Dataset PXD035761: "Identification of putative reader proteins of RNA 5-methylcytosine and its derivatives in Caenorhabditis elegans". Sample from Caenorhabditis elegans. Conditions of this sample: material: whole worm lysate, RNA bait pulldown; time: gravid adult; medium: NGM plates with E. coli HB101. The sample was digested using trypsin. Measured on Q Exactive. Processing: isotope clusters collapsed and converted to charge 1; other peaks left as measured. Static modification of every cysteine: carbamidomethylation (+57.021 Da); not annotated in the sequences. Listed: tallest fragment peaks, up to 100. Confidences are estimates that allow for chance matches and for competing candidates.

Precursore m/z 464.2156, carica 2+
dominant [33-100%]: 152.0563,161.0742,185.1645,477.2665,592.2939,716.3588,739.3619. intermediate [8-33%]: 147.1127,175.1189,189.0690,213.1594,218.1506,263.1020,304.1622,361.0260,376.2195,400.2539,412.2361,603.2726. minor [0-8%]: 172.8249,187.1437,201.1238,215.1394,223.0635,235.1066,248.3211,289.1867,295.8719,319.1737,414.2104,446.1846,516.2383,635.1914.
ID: GMFDTSAAK [0.99]
Molecular formula: C39H62N10O14S
Theoretical neutral mass: 926.4168 Da
Bond coverage: 7 of 8
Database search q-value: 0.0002
Annotated peaks:
y1	147.11
a2	161.07
b2	189.07
y2-NH3	201.12
y2	218.15
int FD-CO	235.11
int FD	263.10
y3	289.19
y4	376.22
y5	477.27
y6	592.29
y7	739.36